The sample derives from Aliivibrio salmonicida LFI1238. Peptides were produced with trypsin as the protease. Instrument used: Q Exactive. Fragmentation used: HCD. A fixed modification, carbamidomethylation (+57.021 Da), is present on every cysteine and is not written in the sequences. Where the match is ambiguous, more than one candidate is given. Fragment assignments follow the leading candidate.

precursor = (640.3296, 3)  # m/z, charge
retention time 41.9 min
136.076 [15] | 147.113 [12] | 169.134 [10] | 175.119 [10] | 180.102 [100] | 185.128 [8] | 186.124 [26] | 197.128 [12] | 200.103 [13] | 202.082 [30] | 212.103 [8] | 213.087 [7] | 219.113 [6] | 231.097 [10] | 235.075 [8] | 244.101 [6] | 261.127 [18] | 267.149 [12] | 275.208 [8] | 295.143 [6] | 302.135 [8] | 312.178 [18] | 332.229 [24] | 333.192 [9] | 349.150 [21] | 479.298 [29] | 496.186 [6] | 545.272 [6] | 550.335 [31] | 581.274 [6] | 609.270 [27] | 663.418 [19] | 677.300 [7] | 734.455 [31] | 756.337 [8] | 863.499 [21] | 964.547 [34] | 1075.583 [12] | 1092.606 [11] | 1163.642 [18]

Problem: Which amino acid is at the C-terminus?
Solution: Residue: lysine (K).

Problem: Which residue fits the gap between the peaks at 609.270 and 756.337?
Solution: The step is 147.067; phenylalanine (F) has residue mass 147.068 and matches it.

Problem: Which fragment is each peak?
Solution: 147.11 (y1), 185.13 (internal-AL), 186.12 (internal-GK), 197.13 (b2-CH4SO), 200.10 (internal-AQ), 202.08 (internal-SN), 213.09 (internal-TE-H2O), 219.11 (internal-FA), 231.10 (internal-TE), 235.08 (internal-M[Oxidation]S), 261.13 (b2), 267.15 (internal-FF-CO), 275.21 (y2), 295.14 (internal-FF), 302.14 (internal-TEA), 332.23 (y3), 333.19 (internal-FGK), 349.15 (internal-SNF), 479.30 (y4), 496.19 (internal-M[Oxidation]SNF), 545.27 (b5-CH4SO), 550.34 (y5), 581.27 (a5), 609.27 (b5), 663.42 (y6), 734.46 (y7), 756.34 (b6), 863.50 (y8), 964.55 (y9), 1075.58 (y10-NH3), 1092.61 (y10), 1163.64 (y11)

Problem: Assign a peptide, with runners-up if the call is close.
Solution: LM[Oxidation]SNFFAQTEALAFGKK (secure)

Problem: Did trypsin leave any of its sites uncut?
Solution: It contains 1, located after K16.